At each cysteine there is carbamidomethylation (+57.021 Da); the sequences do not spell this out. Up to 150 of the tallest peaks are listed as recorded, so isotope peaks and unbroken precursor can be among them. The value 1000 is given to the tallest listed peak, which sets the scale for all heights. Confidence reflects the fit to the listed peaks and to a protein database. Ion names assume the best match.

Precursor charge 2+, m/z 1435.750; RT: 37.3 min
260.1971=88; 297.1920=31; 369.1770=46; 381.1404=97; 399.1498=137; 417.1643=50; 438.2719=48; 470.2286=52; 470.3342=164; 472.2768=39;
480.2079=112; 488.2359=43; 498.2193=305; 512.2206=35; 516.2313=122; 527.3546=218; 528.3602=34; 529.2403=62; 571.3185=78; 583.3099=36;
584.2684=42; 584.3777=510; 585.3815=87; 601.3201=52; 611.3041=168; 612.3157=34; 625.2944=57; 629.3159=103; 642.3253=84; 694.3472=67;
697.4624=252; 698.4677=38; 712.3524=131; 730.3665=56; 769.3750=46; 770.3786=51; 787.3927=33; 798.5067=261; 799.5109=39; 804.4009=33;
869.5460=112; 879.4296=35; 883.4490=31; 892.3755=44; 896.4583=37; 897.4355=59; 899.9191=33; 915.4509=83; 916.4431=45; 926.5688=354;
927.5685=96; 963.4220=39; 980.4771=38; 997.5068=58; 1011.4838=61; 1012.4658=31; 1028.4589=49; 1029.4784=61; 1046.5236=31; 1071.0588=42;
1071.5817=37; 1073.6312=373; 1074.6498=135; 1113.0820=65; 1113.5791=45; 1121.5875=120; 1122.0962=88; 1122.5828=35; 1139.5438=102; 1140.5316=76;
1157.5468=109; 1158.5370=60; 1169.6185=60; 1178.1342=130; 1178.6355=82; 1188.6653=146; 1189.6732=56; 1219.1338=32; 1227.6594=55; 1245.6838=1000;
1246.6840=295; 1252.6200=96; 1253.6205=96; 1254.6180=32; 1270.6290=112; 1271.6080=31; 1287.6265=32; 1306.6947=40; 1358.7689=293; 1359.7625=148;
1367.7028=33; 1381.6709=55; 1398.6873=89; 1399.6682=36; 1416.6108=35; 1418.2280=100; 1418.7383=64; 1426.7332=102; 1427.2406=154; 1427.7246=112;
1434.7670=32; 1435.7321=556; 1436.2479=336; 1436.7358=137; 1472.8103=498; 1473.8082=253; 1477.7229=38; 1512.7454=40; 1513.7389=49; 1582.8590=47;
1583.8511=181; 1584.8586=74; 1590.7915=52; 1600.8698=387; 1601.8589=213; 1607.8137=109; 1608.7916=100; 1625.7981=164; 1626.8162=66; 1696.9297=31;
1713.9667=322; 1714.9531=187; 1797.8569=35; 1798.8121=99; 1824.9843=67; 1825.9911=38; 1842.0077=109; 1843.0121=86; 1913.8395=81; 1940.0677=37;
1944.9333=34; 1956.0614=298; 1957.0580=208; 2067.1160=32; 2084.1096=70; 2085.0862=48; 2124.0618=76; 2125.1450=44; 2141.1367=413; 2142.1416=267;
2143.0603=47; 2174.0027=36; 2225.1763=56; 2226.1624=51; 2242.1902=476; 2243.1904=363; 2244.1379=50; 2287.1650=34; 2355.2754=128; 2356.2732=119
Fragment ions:
260.20 y2
470.33 y4
527.35 y5
584.38 y6
697.46 y7
798.51 y8
869.55 y9
926.57 y10
1073.63 y11
1188.67 y12
1245.68 y13
1358.77 y14
1472.81 y15
1600.87 y16
1713.97 y17
1842.01 y18
1956.06 y19
2084.11 y20
2141.14 y21
1071.06 y21++
2242.19 y22
1121.59 y22++
2355.28 y23
1178.13 y23++
1227.66 y24++
1306.69 y26++
417.16 b4
516.23 b5
629.32 b6
730.37 b7
787.39 b8
915.45 b9
1029.48 b10
1157.55 b11
1270.63 b12
1398.69 b13
1512.75 b14
1625.80 b15
1797.86 b17
1944.93 b18
1582.86 y16-H2O
1583.85 y16-NH3
1696.93 y17-NH3
1824.98 y18-NH3
2067.12 y20-NH3
2225.18 y22-NH3
1113.08 y22-NH3++
1169.62 y23-NH3++
399.15 b4-H2O
498.22 b5-H2O
611.30 b6-H2O
712.35 b7-H2O
769.38 b8-H2O
897.44 b9-H2O
1011.48 b10-H2O
1012.47 b10-NH3
1139.54 b11-H2O
1140.53 b11-NH3
1252.62 b12-H2O
1253.62 b12-NH3
1381.67 b13-NH3
1607.81 b15-H2O
1608.79 b15-NH3
488.24 a5
601.32 a6
1426.73 prec-H2O++
528.36 y5 isotope
585.38 y6 isotope
698.47 y7 isotope
799.51 y8 isotope
927.57 y10 isotope
1113.58 y22-NH3++ isotope
1122.10 y22++ isotope
1178.64 y23++ isotope
1189.67 y12 isotope
1246.68 y13 isotope
1254.62 b12-NH3 isotope
1359.76 y14 isotope
1427.24 prec-H2O++ isotope
1473.81 y15 isotope
1513.74 b14 isotope
1584.86 y16-NH3 isotope
1825.99 y18-NH3 isotope
1843.01 y18 isotope
1957.06 y19 isotope
2142.14 y21 isotope
2226.16 y22-NH3 isotope
2243.19 y22 isotope
2356.27 y23 isotope
Peptide call: EEGTVITGQNQLQNLGDFGATLGGPILK [confident, 99%]
Modifications: none
Molecular formula: C125H204N34O43
Calculated monoisotopic mass: 2869.4822 Da
Share of listed intensity explained: 75%
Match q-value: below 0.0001
Taxon: Myxococcus xanthus

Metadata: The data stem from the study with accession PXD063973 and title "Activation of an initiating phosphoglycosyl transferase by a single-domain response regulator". The biological material was derived from Myxococcus xanthus DK 1622. Experimental condition: strain: DK1622 background; material: cells. The peptides come from proteins digested with trypsin. Mass spectrometer: Orbitrap Exploris 480. Fragmentation method: HCD.